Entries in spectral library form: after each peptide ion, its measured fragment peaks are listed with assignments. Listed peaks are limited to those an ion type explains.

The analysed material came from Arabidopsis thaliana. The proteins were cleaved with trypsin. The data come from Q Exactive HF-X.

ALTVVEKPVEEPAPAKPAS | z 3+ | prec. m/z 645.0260
570.325[1000] y(6)
157.134[791] a(2)
297.192[708] PAK internal
185.129[684] b(2)
274.140[489] y(3)
268.166[444] b(3)-H2O
1192.620[367] y(12)
738.412[348] y(8)
285.666[348] y(6)^2
367.234[307] b(4)-H2O
240.134[264] APA internal
465.283[256] PAPAK internal
286.177[254] b(3)
369.710[236] y(8)^2
402.236[194] y(4)
455.213[172] PVEE internal
102.056[161] immonium E
775.414[159] y(15)^2 M+1
385.245[144] b(4)
368.230[141] APAK internal
300.192[135] TVV internal
326.169[126] PVE internal
774.916[91] y(15)^2
P(correct): 99%

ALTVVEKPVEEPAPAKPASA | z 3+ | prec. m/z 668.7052
641.361[1000] y(7)
321.185[687] y(7)^2
157.134[580] a(2)
297.192[549] PAK internal
345.177[528] y(4)
185.129[415] b(2)
809.453[408] y(9)
268.166[341] b(3)-H2O
1263.663[332] y(13)
286.176[299] b(3)
367.233[258] b(4)-H2O
240.135[233] APA internal
810.446[229] y(16)^2
465.283[183] PAPAK internal
385.245[178] b(4)
473.272[155] y(5)
405.231[131] y(9)^2
455.215[108] PVEE internal
1196.658[108] b(11) M+1
177.088[104] y(2)
552.314[91] PAKPAS internal
102.055[87] immonium E
1195.663[78] b(11)
327.167[77] y(4)-H2O
801.427[77] y(16)-H2O^2
938.483[70] y(10)
838.494[66] b(8)
544.303[64] y(6)
P(correct): 99%